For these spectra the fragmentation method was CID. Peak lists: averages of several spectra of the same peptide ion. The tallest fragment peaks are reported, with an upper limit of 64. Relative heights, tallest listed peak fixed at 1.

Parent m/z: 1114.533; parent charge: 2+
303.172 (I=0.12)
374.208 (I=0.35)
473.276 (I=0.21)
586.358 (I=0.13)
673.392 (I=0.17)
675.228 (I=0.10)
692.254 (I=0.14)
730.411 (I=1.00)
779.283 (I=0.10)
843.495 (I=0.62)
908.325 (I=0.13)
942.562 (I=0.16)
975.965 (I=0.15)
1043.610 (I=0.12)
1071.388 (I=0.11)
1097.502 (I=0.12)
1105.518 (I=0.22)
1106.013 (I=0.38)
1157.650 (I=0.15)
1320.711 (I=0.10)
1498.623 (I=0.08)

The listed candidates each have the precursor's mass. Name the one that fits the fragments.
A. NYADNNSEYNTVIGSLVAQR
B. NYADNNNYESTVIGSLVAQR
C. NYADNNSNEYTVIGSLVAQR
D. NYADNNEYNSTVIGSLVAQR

Selected: A, NYADNNSEYNTVIGSLVAQR.

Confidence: secure
Matched peaks: 303.172 (y2), 374.208 (y3), 473.276 (y4), 586.358 (y5), 673.392 (y6), 675.228 (b6-17), 692.254 (b6), 730.411 (y7), 779.283 (b7), 843.495 (y8), 908.325 (b8), 942.562 (y9), 975.965 (y18^2), 1043.610 (y10), 1071.388 (b9), 1105.518 (p-18^2), 1106.013 (p-17^2), 1157.650 (y11), 1320.711 (y12), 1498.623 (b13)